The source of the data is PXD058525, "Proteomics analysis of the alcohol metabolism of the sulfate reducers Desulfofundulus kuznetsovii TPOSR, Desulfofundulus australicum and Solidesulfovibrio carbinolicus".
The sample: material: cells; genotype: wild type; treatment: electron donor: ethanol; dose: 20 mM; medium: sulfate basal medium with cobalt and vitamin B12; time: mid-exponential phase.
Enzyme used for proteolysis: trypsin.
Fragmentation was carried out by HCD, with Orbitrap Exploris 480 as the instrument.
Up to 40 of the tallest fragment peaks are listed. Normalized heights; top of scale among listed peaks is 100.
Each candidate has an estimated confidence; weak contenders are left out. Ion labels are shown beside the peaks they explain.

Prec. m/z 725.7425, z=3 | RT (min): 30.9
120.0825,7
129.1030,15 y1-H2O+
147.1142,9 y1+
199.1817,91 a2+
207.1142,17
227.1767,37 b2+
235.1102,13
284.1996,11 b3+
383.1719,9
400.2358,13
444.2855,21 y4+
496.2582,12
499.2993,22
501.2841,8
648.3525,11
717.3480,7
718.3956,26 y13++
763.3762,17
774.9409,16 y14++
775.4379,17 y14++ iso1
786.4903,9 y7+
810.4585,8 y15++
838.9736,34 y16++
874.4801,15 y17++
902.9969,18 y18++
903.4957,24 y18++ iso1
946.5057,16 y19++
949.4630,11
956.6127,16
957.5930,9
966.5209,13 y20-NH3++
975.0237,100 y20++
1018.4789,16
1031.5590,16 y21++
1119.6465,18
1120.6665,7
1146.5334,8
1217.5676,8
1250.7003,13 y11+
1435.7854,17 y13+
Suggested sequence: ILGSGAGALGQMYGLSRVPTVK - 0.99
Chemical formula: C96H163N27O28S | Share of listed intensity explained: 70% | Backbone bonds with an ion: 13 of 21 | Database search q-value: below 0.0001 | Residues whose order the peaks leave open: G10-Q11, M12-L15, S16-V18, P19-V21